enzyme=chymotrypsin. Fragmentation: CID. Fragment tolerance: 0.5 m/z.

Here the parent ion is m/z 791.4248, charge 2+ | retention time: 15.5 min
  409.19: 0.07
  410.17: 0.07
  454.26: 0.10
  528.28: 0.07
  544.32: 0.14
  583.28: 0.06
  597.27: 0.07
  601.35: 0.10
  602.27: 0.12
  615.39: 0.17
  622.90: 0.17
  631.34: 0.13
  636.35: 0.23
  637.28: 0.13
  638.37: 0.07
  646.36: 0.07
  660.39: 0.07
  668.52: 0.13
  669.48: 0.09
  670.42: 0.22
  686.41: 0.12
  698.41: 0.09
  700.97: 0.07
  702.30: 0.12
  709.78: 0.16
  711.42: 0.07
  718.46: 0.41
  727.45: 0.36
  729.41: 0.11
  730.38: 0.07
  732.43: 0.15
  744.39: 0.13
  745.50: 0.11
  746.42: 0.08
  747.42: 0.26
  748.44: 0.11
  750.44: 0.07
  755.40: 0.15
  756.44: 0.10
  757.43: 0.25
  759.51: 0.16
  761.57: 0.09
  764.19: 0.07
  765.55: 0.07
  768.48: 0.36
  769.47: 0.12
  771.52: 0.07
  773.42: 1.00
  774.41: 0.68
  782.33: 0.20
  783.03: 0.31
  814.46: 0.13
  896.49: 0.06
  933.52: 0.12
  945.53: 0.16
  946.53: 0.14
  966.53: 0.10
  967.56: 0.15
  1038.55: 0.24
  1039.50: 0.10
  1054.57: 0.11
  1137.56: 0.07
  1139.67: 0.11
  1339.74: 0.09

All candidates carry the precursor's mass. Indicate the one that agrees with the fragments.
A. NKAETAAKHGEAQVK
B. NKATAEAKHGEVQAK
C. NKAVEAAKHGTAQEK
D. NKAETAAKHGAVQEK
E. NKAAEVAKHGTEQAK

Option A.

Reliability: firm
Marked peaks: y6 at 631.34, y7 at 768.48, y8 at 896.49, y9 at 967.56, y10 at 1038.55, y11 at 1139.67, y13 at 1339.74, y13^2 at 670.42, b5 at 544.32, b6 at 615.39, b7 at 686.41, b8 at 814.46, b11 at 1137.56, b14^2 at 718.46, y7-H2O at 750.44, b6-H2O at 597.27, b9-H2O at 933.52, prec-H2O^2 at 782.33, y7 M+1 at 769.47, y10 M+1 at 1039.50